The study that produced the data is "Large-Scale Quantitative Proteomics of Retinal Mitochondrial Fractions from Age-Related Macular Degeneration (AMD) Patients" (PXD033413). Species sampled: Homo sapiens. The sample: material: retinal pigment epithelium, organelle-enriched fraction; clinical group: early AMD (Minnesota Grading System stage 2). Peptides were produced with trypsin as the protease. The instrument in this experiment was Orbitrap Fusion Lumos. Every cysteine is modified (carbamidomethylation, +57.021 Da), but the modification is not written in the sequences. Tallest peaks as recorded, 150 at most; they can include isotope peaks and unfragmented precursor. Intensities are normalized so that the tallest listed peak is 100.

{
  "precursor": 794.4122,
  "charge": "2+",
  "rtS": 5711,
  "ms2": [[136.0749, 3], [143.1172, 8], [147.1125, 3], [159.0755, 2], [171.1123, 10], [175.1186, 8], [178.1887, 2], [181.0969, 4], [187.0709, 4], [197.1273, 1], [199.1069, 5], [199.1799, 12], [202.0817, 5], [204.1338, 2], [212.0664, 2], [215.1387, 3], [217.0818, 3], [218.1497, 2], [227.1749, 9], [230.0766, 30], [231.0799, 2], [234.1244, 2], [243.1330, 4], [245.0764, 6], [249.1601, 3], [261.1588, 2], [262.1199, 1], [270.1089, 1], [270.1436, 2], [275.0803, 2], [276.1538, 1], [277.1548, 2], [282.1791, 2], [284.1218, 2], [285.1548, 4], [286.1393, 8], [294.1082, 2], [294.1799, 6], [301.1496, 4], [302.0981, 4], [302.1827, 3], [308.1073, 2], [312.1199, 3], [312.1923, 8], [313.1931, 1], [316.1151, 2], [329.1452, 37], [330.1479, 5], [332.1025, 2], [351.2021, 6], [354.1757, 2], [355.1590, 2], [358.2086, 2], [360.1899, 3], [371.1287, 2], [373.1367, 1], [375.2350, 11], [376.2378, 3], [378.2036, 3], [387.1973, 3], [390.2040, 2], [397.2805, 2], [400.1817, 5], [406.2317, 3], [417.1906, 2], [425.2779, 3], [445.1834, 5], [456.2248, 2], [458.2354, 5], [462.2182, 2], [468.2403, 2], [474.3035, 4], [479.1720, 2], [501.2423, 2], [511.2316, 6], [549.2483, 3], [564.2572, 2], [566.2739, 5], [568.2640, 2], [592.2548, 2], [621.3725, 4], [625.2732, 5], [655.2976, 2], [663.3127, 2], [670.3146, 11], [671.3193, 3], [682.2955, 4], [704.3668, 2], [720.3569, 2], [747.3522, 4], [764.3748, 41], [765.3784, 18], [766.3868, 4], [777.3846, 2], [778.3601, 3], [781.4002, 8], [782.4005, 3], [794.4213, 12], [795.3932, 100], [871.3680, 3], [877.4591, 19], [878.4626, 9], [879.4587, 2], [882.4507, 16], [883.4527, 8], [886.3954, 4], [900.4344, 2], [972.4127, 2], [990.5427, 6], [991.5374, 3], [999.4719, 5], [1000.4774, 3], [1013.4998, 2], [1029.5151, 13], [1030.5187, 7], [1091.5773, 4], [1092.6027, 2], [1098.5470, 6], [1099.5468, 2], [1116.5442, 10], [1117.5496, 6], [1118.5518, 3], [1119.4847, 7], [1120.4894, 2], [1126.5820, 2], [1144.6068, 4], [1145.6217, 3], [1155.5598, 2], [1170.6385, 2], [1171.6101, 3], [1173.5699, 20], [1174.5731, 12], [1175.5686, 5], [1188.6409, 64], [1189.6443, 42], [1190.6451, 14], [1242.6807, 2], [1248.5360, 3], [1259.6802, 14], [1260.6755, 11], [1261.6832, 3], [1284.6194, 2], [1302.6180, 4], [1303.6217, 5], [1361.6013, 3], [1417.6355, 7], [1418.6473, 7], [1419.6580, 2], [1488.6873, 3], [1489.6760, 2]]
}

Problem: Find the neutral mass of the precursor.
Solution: 1586.810 Da, which is the difference m/z − 1.00728 multiplied by 2.

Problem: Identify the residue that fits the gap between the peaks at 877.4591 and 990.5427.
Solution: With a residue mass of 113.0841, leucine or isoleucine (L/I) matches the gap of 113.0836.

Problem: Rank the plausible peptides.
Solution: NDVAPTIIPTPMYR
How sure: very high

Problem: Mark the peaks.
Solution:
136.0749: imm. Y
143.1172: VA-CO internal
171.1123: VA internal
175.1186: y1
181.0969: PT-H2O internal
197.1273: TI-H2O internal
199.1069: PT internal
199.1799: II-CO internal
202.0817: a2
212.0664: b2-H2O
215.1387: TI internal
227.1749: II internal
230.0766: b2
231.0799: b2 13C
270.1436: APT internal
286.1393: DVA internal
294.1799: PTI-H2O internal
301.1496: a3
312.1199: b3-NH3
312.1923: PTI internal
313.1931: PTI internal 13C
329.1452: b3
330.1479: TPM internal
400.1817: b4
425.2779: PTII internal
549.2483: y4-NH3
566.2739: y4
747.3522: y6-NH3
764.3748: y6
765.3784: y6 13C
766.3868: y6 13C2
877.4591: y7
878.4626: y7 13C
879.4587: y7 13C2
990.5427: y8
991.5374: y8 13C
1170.6385: y10-H2O
1171.6101: y10-NH3
1188.6409: y10
1189.6443: y10 13C
1190.6451: y10 13C2
1259.6802: y11
1260.6755: y11 13C
1261.6832: y11 13C2

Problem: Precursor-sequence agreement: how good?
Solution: The m/z should be 794.4136 in theory, so the error is -1.8 ppm.

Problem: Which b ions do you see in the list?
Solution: b2, b3 and b4.